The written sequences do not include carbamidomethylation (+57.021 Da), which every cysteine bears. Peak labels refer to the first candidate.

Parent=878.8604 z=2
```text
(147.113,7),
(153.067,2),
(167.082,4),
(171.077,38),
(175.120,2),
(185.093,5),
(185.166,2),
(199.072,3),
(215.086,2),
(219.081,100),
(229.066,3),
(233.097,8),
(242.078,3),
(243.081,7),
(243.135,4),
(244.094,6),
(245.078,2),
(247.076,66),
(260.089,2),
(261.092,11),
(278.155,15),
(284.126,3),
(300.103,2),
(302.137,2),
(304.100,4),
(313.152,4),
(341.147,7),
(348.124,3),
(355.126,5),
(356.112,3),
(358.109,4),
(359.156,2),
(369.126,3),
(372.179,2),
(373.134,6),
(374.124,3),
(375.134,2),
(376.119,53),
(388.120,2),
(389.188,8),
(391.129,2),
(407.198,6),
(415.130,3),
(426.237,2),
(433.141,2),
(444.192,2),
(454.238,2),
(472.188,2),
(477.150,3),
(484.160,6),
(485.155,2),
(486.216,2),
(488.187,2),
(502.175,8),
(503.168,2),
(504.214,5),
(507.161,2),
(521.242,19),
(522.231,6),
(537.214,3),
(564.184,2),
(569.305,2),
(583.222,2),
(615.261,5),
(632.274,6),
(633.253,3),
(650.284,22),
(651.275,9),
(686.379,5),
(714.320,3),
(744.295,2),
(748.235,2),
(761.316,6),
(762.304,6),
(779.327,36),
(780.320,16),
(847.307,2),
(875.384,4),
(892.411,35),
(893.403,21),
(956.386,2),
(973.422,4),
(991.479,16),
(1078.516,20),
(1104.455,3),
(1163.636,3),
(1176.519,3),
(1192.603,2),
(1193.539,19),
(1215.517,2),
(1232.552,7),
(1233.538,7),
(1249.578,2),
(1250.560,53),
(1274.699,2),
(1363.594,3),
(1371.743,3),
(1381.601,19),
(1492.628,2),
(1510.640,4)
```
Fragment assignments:
a2 219.081
b2 247.076
y11 1250.560
b3 376.119
y6 779.327
y7 892.411
y5 650.284
y9 1078.516
y10 1193.539
y4 521.242
y12 1381.601
y8 991.479
y2 278.155
int ME 261.092
int ME-CO 233.097
y3-H2O 389.188
y11-NH3 1233.538
y11-H2O 1232.552
int ME-H2O 243.081
y1 147.113
y6-H2O 761.316
int EN 244.094
y5-H2O 632.274
int EEN 373.134
y3 407.198
y6-NH3 762.304
int EEN-H2O 355.126
y4-NH3 504.214
b3-H2O 358.109
y13 1510.640
int MGN[Deamidated] 304.100
y7-NH3 875.384
int IE 243.135
y5-NH3 633.253
a3 348.124
int GN[Deamidated]S-H2O 242.078
b2-H2O 229.066
y10-NH3 1176.519
y12-H2O 1363.594
int N[Deamidated]SV-H2O 284.126
b4 507.161
int N[Deamidated]SV 302.137
int NEM 375.134
b5 564.184
y13-H2O 1492.628
int GN[Deamidated]S 260.089
b7-H2O 748.235
int IEE 372.179
int EMGN[Deamidated] 433.141
int GN[Deamidated]SV 359.156
b8-H2O 847.307
int MGN[Deamidated]S 391.129
Assignment: DMEMGN[Deamidated]SVIEENEMK (prob. 0.99)
Calculated mass: 1755.7001 Da | Precursor error: +3.5 ppm | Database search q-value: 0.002

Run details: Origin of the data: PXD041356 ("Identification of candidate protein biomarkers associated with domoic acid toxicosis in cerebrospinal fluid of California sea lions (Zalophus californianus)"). Sampled organism(s): Zalophus californianus. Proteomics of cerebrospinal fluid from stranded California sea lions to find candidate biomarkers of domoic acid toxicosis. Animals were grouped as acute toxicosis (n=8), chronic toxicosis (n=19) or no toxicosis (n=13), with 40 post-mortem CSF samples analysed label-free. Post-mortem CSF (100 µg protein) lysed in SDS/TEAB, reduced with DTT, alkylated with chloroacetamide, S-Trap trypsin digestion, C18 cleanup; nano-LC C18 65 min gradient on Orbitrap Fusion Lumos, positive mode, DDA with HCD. Recorded for this sample: material: cerebrospinal fluid; setting: stranded animals in rehabilitation, collected post-mortem. The proteins underwent trypsin digestion. Measurements were performed with Orbitrap Fusion Lumos as the instrument.